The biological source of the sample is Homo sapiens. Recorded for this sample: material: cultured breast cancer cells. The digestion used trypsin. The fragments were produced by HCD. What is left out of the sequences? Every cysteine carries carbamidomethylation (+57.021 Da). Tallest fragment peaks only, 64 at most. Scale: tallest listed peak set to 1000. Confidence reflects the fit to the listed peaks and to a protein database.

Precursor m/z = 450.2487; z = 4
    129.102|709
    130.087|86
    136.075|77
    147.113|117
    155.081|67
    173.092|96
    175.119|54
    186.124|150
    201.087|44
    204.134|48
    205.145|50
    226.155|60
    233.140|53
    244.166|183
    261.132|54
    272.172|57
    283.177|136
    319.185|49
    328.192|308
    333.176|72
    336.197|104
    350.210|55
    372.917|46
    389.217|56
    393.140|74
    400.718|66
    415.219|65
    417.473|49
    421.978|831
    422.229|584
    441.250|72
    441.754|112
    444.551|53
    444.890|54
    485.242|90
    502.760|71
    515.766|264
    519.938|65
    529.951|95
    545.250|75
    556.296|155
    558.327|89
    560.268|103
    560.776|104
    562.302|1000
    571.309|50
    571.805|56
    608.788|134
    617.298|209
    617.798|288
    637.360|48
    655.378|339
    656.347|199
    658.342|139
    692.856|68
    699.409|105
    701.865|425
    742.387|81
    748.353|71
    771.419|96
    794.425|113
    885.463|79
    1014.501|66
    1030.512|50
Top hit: IPGKPYKETEPPKGEK, 0.98
Formula: C82H132N20O25; Calculated mass: 1796.9672 Da; Mass error: -0.9 ppm; Share of listed intensity explained: 58%; Bonds covered: 10 of 15; Observed mass: 1796.966 Da
Peak identities:
  129.102 y1-H2O+
  130.087 y1-NH3+
  136.075 imm(Y)
  147.113 y1+
  283.177 internal-PGK
  319.185 y6-H2O++
  328.192 y6++
  333.176 y3+
  389.217 internal-KPY
  421.978 y15++++
  422.229 y15++++ 13C
  529.951 y14+++
  558.327 y5+
  562.302 y15+++
  571.805 y10++
  637.360 y6-H2O+
  655.378 y6+
  692.856 y12-H2O++
  701.865 y12++
  748.353 internal-PYKETE
  794.425 y14++
  885.463 y8+
  1014.501 y9+